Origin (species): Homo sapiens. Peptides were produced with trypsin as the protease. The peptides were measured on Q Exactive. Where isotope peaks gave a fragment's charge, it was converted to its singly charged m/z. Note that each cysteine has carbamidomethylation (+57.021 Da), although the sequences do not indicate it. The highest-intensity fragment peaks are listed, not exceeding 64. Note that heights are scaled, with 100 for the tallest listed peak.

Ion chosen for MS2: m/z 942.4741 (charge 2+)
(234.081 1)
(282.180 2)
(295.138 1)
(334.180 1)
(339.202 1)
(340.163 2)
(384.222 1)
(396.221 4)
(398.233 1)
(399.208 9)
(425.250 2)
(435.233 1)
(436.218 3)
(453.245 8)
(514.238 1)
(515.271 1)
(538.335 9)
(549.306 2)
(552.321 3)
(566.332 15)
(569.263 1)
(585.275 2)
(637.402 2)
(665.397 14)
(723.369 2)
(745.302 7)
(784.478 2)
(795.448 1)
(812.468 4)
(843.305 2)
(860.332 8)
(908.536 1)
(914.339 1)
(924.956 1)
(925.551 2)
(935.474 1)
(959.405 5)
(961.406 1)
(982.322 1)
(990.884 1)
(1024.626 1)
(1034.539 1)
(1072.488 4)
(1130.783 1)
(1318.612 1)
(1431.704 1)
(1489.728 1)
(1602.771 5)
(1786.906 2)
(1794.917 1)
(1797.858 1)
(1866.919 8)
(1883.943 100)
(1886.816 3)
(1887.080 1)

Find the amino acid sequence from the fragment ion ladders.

The precursor appears at m/z 942.4741 with charge 2+; its neutral mass is 1882.934 Da.

The y-ion series, read from the C-terminus, with a start of 19.018 (water plus a proton):
y? 399.208: +380.190 = an unresolved gap
y? 514.238: +115.030 = D
y? 585.275: +71.037 = A
y? 745.302: +160.027 = C(+57.02)
y? 860.332: +115.030 = D
y? 959.405: +99.073 = V
y? 1072.488: +113.083 = L/I
y? 1318.612: +246.124 = maybe F + V; order not shown
y? 1431.704: +113.092 = L/I
y? 1602.771: +171.067 = maybe G + N; order not shown
y? 1786.906: +184.135 = maybe A + L/I; order not shown
Last y ion to whole peptide (MH+): 97.03 = P

b series (read from the N-terminus; start 1.007, a proton):
b? 282.180: +281.173 = an unresolved gap
b? 396.221: +114.041 = N
b? 453.245: +57.024 = G
b? 566.332: +113.087 = L/I
b? 665.397: +99.065 = V
b? 812.468: +147.071 = F
b? 925.551: +113.083 = L/I
b? 1024.626: +99.075 = V

Combined: P{184.135}NGLVFLVDCAD{380.190}. These steps give only the mass of each gap. Read L as L or I.

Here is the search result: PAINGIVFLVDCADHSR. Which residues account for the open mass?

- AI: calculated 184.121, observed 184.135
- HSR: calculated 380.192, observed 380.190
Total: 1882.936 Da calculated, 1882.934 Da from the precursor.

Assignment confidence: near certain
Peak labels: 282.18: b3, 384.22: int NGIV, 396.22: b4, 399.21: y3, 425.25: a5, 435.23: b5-H2O, 436.22: b5-NH3, 453.25: b5, 514.24: y4, 538.34: a6, 549.31: b6-NH3, 566.33: b6, 585.28: y5, 637.40: a7, 665.40: b7, 745.30: y6, 784.48: a8, 795.45: b8-NH3, 812.47: b8, 843.31: y7-NH3, 860.33: y7, 908.54: b9-NH3, 925.55: b9, 959.41: y8, 1024.63: b10, 1072.49: y9, 1318.61: y11, 1431.70: y12, 1602.77: y14, 1786.91: y16, 1883.94: parent